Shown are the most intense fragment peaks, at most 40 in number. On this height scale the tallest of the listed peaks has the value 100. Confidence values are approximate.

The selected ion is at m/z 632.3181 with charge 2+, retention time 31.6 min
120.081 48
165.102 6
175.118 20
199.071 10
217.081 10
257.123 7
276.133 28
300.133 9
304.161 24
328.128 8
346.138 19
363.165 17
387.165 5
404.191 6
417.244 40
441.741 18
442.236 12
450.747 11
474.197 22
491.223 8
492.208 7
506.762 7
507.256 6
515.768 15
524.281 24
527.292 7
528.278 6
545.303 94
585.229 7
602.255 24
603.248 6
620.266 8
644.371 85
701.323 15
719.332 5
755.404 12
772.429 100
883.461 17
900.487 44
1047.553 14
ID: ESFQQVQLER (99%)
PTMs: none
Molecular formula: C54H86N16O19
Calculated monoisotopic mass: 1262.6255 Da
Share of listed intensity explained: 93%
Explained peaks:
120.081 48 imm F
165.102 6 unassigned
175.118 20 y1
199.071 10 b2-H2O
217.081 10 b2
257.123 7 int(QQ)
276.133 28 int(FQ)
300.133 9 unassigned
304.161 24 y2
328.128 8 unassigned
346.138 19 b3-H2O
363.165 17 int(SFQ)
387.165 5 unassigned
404.191 6 int(FQQ)
417.244 40 y3
441.741 18 y7-H2O^2+
442.236 12 y7-NH3^2+
450.747 11 y7^2+
474.197 22 b4-H2O
491.223 8 int(SFQQ)
492.208 7 b4
506.762 7 unassigned
507.256 6 unassigned
515.768 15 y8-NH3^2+
524.281 24 y8^2+
527.292 7 y4-H2O
528.278 6 y4-NH3
545.303 94 y4
585.229 7 unassigned
602.255 24 b5-H2O
603.248 6 unassigned
620.266 8 b5
644.371 85 y5
701.323 15 b6-H2O
719.332 5 b6
755.404 12 y6-NH3
772.429 100 y6
883.461 17 y7-NH3
900.487 44 y7
1047.553 14 y8

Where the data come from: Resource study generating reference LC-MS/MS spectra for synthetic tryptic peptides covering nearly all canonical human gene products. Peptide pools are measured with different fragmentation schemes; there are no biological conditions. Conditions of this sample: run type: standard. Ions fragmented via HCD. These are synthetic peptides, not a digest.